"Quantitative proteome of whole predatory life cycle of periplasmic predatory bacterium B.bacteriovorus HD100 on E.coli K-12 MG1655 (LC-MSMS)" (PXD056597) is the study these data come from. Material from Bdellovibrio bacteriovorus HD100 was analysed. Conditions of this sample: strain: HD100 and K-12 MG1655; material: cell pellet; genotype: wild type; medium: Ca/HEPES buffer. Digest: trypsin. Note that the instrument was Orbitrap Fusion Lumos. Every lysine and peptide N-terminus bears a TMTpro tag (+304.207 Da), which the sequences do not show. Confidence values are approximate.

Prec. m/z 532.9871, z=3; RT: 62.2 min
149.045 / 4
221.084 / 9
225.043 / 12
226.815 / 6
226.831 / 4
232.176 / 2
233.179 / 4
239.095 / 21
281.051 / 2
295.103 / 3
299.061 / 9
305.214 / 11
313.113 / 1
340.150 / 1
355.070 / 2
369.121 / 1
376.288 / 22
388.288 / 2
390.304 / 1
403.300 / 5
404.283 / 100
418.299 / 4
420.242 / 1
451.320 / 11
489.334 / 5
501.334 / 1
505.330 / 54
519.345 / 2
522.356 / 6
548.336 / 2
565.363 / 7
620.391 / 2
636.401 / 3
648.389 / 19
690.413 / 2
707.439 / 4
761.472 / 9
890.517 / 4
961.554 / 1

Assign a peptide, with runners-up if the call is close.
ITELEAANK
Match probability: 0.99

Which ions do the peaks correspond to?
305.214 intact tag, 390.304 a(1), 418.299 b(1), 451.320 y(1), 501.334 b(2)-18, 519.345 b(2), 548.336 y(2)-17, 565.363 y(2), 620.391 a(3), 636.401 y(3), 648.389 b(3), 690.413 y(4)-17, 707.439 y(4), 761.472 b(4), 890.517 b(5), 961.554 b(6)

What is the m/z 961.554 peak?
It is b(6) at m/z 961.554: the first 6 residues (ITELEA), charge 1+.

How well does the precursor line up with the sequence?
The m/z calculates to 532.9866, so the error is +0.9 ppm.

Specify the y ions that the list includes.
y1, y2, y3 and y4.